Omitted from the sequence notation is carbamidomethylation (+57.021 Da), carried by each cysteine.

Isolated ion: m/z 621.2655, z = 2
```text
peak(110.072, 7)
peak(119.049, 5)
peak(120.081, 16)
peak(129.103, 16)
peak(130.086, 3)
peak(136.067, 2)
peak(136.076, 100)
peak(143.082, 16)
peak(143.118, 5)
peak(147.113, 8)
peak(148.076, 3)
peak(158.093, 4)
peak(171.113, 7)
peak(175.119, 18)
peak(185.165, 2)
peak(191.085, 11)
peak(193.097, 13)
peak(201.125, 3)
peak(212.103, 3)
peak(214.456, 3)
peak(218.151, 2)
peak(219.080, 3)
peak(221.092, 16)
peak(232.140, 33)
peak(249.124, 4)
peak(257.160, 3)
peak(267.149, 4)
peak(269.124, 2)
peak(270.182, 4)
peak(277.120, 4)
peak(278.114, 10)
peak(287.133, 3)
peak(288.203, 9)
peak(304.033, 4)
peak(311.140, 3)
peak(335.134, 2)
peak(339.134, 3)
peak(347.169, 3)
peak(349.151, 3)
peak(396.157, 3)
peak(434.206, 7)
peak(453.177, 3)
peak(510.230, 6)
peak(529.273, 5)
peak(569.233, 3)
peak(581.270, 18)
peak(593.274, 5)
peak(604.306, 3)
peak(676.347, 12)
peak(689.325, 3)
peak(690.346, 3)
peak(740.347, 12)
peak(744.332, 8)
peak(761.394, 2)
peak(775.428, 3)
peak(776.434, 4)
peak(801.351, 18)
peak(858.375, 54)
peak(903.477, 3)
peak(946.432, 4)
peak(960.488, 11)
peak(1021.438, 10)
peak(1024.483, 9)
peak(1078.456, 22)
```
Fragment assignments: 136.08 imm(Y), 158.09 y1-NH3, 175.12 y1, 193.10 a2, 221.09 b2, 232.14 y2, 278.11 internal GYG, 335.13 internal GYGG, 347.17 y3, 349.15 internal GGYA, 510.23 y4, 581.27 y5, 744.33 y6, 801.35 y7, 858.38 y8, 1021.44 y9, 1078.46 y10
Call: YGYGGYAYDGR
Assignment confidence: confident
Precursor error: +1.2 ppm; Backbone bonds with an ion: 10 of 10; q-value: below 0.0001; Source protein: Methyltransferase domain protein (HCBAA847_1229, A0AAI8MMU3); Protein's organism: Helicobacter cinaedi; Residues whose order the peaks leave open: none

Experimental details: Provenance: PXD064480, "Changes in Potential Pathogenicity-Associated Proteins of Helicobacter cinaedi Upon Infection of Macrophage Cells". The biological material was derived from Helicobacter cinaedi CCUG 18818 = ATCC BAA-847. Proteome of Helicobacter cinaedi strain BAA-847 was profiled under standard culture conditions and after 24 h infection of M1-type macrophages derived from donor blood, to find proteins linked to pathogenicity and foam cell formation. Recorded for this sample: strain: ATCC BAA-847. Protease for the digest: trypsin. Mass spectrometer used: Q Exactive HF.